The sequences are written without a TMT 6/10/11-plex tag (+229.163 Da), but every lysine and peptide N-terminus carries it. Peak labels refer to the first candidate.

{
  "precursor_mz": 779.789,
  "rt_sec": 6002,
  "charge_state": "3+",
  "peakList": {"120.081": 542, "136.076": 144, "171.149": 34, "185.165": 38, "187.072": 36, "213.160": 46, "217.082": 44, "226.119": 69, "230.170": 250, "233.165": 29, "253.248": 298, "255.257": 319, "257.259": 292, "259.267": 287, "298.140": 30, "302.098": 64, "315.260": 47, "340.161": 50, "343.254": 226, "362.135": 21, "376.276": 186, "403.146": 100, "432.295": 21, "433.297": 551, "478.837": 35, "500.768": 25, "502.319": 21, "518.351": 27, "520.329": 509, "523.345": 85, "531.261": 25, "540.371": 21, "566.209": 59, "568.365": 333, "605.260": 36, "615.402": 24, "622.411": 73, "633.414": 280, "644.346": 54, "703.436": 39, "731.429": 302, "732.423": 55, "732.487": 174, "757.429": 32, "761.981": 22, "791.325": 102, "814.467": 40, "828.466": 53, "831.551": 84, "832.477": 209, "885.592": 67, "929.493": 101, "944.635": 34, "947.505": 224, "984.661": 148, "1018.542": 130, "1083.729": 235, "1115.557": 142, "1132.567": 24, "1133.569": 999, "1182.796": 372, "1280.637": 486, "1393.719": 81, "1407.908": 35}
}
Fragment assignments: imm F 120.081, imm Y 136.076, int(LV-CO) 185.165, int(DA) 187.072, int(LV) 213.160, int(TD) 217.082, int(PQ) 226.119, whole tag 230.170, int(DAD) 302.098, a1 315.260, b1 343.254, y1 376.276, int(TDAD) 403.146, y2 433.297, y3-H2O 502.319, y3 520.329, a3 540.371, b3 568.365, int(PQYTD) 605.260, y4-H2O 615.402, y4 633.414, a4 703.436, b4 731.429, y5 732.487, b5-H2O 814.467, y6 831.551, b5 832.477, b6-H2O 929.493, y7 944.635, b6 947.505, b7 1018.542, b8-H2O 1115.557, b8 1133.569, b9 1280.637, b10 1393.719
Hits:
* LPQYTDADFILVVLSGK: confident, 99%
Molecular formula: C104[13C]8H179N21[15N]2O30 | Calculated monoisotopic mass: 2336.3397 Da | Matched intensity: 69% | Cleavages seen: 15 of 16 | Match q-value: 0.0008 | Peptide ends: one end was not made by the enzyme

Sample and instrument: Sample origin: Lathyrus oleraceus subsp. oleraceus. Sample conditions: material: seed protein isolate. The protease used was trypsin. Acquired on Q Exactive.